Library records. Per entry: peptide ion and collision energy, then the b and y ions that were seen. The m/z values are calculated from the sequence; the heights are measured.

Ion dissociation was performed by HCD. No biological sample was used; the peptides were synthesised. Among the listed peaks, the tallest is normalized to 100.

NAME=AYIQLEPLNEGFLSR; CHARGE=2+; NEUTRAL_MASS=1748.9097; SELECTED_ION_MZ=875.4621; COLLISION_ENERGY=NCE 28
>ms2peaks
1402.73/12 y12
1274.67/30 y11
1161.59/43 y10
1032.55/100 y9
935.49/2 y8
822.41/5 y7
758.41/2 y13++
718.38/8 b6
708.37/3 y6
701.87/3 y12++
589.33/8 b5
579.32/6 y5
522.30/1 y4
516.78/7 y9++
476.25/12 b4
375.24/3 y3
348.19/12 b3
262.15/3 y2
235.11/21 b2

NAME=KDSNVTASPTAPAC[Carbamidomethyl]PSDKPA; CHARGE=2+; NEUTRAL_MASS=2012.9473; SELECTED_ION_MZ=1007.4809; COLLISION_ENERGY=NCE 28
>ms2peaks
1699.76/11 b17
1470.69/30 y15
1400.65/56 b14
1369.64/22 y14
1298.60/45 y13
1240.62/12 b13
1211.57/91 y12
1114.52/6 y11
1072.53/100 b11
1013.47/11 y10
1001.49/15 b10
962.96/5 b19++
943.43/18 y19++
942.43/88 y9
914.43/21 b18++
803.39/81 b8
785.38/15 y16++
774.35/10 y7
716.36/50 b7
645.32/17 b6
614.31/49 y6
544.27/36 b5
445.20/5 b4
315.20/30 y3
244.13/19 b2
187.11/20 y2

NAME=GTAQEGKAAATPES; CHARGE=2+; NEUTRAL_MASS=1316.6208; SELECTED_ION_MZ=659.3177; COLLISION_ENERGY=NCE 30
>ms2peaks
986.49/41 b11
960.46/5 y10
885.44/11 b10
831.42/7 y9
814.41/9 b9
743.37/5 b8
672.33/4 b7
606.80/1 b13++
493.75/2 b11++
487.21/4 b5
443.22/1 b10++
433.19/14 y4
407.71/1 b9++
358.17/3 b4
332.15/100 y3
235.09/4 y2
159.08/3 b2

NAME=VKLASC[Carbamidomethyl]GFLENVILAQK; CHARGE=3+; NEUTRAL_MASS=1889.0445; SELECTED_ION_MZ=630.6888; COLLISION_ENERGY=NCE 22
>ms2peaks
1318.68/1 b12
1219.61/6 b11
1105.57/12 b10
1027.61/10 y9
976.53/16 b9
914.53/32 y8
872.48/5 b16++
863.44/28 b8
831.95/7 y15++
808.45/4 b15++
785.49/47 y7
772.93/7 b14++
739.89/3 y13++
716.38/17 b7
696.37/3 y12++
671.45/17 y6
659.84/45 b12++
659.35/4 b6
610.31/44 b11++
572.38/100 y5
553.29/22 b10++
514.31/9 y9++
499.32/1 b5
488.77/12 b9++
459.29/40 y4
457.77/10 y8++
432.23/7 b8++
412.29/6 b4
393.25/8 y7++
346.21/23 y3
336.23/2 y6++
286.69/3 y5++
275.17/8 y2
228.17/7 b2
147.11/7 y1

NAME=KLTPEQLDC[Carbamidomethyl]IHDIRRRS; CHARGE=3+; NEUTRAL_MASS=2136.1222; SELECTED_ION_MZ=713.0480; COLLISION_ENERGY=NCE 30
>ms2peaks
1005.02/23 y16++
948.48/51 y15++
925.50/4 b8
897.96/100 y14++
849.43/6 y13++
784.91/11 y12++
720.88/3 y11++
687.44/8 y5
606.82/22 y9++
344.22/11 y5++
343.23/25 b3
242.19/24 b2
106.05/2 y1

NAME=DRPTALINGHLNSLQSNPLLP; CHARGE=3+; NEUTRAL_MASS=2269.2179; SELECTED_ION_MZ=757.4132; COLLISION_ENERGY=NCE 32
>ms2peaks
1188.65/3 b11
1075.56/3 b10
1021.54/9 b19++
965.00/12 b18++
938.51/3 b9
916.47/100 b17++
881.48/5 b8
859.45/22 b16++
815.94/46 b15++
767.44/7 b7
752.40/22 y14++
751.91/32 b14++
695.38/46 y13++
654.36/7 b6
651.85/16 b12++
594.83/4 b11++
538.29/7 b10++
384.22/3 b7++
272.14/4 b2
229.15/16 y2
116.07/39 y1

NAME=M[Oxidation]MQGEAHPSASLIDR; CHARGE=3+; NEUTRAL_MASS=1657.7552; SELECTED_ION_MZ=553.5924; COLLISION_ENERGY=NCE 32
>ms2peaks
1066.56/2 y10
995.53/5 y9
858.47/100 y8
801.30/3 b7
756.37/18 y14++
690.85/22 y13++
674.38/14 y6
664.24/6 b6
626.82/55 y12++
603.35/12 y5
598.31/4 y11++
593.21/1 b5
533.79/6 y10++
516.31/5 y4
498.27/10 y9++
429.74/44 y8++
407.14/9 b3
403.23/8 y3
401.15/2 b7++
290.15/3 y2
279.08/13 b2
175.12/24 y1

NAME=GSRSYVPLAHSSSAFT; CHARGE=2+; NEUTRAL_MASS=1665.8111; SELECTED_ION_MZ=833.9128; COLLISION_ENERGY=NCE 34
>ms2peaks
1155.59/2 b11
1068.56/12 b10
1017.50/6 y10
931.50/100 b9
860.46/27 b8
807.36/2 y8
774.38/6 b15++
747.38/3 b7
736.33/10 y7
700.85/9 b14++
665.33/16 b13++
650.33/49 b6
621.81/12 b12++
578.30/38 b11++
551.26/12 b5
534.78/34 b10++
466.25/8 b9++
430.73/6 b8++
388.19/2 b4
301.16/7 b3
267.13/5 y2
120.07/2 y1

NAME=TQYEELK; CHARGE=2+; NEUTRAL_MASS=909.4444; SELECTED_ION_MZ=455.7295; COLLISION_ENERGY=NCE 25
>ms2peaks
809.40/6 y6
681.35/100 y5
651.26/1 b5
518.28/9 y4
405.21/4 y6++
393.18/2 b3
389.24/5 y3
260.20/14 y2
230.11/41 b2
147.11/6 y1

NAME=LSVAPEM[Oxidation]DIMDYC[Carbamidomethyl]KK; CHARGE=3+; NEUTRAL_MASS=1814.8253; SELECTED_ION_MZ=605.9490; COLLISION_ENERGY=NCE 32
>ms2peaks
1445.61/4 y11
1381.60/1 b12
1348.56/2 y10
1219.52/4 y9
1072.48/6 y8
957.45/6 y7
859.39/1 b8
844.37/16 y6
808.36/4 y13++
758.83/35 y12++
723.31/100 y11++
713.33/9 y5
674.78/5 y10++
610.26/6 y9++
598.30/14 y4
479.23/1 y7++
435.24/5 y3
422.69/1 y6++
371.23/3 b4
300.19/5 b3
275.21/6 y2
201.12/22 b2
147.11/8 y1